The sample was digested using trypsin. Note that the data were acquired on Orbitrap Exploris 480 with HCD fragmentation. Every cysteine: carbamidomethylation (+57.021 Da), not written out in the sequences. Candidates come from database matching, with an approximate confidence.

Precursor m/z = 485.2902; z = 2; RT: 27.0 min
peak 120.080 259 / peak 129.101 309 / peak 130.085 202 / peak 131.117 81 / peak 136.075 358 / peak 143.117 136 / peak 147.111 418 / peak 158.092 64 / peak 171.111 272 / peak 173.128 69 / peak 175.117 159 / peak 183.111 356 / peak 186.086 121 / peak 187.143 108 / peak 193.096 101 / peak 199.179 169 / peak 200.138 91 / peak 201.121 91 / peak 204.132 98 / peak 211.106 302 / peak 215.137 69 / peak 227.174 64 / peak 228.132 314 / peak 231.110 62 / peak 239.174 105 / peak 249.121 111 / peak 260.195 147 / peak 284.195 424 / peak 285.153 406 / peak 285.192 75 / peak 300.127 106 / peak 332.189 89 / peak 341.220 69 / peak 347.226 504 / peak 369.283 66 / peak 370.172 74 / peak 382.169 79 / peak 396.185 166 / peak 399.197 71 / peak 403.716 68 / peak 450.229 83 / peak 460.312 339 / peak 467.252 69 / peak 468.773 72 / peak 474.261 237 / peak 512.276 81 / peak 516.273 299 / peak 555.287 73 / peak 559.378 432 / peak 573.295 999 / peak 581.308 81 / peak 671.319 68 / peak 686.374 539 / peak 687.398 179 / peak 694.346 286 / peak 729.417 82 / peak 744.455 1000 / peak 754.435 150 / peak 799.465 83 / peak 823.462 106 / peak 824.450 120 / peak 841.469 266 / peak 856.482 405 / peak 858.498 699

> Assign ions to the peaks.
y(1) +K at 147.111, y(2) +G at 204.132, y(4) +GA at 332.189, y(6) +PS at 516.273, y(7) +G at 573.295, y(8) +I at 686.374, y(9) +L at 799.465, y(10) +G at 856.482, b(2) +IG at 171.111, b(3) +L at 284.195, b(10) at 823.462, y(1)-H2O at 129.101, y(1)-NH3 at 130.085, y(7)-H2O at 555.287, a(2) at 143.117, internal-GAG at 186.086

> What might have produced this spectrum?
1. IGLIGPSGAGK [very strong]

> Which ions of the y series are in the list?
y1, y2, y4, y6, y7, y8, y9 and y10.

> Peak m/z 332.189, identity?
The ion y(4) gives the peak at m/z 332.189; it corresponds to the last 4 residues (GAGK), charge 1+.

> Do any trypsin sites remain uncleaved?
The peptide contains none.

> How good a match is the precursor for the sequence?
Taking 485.2900 as the calculated m/z, the error equals +0.4 ppm.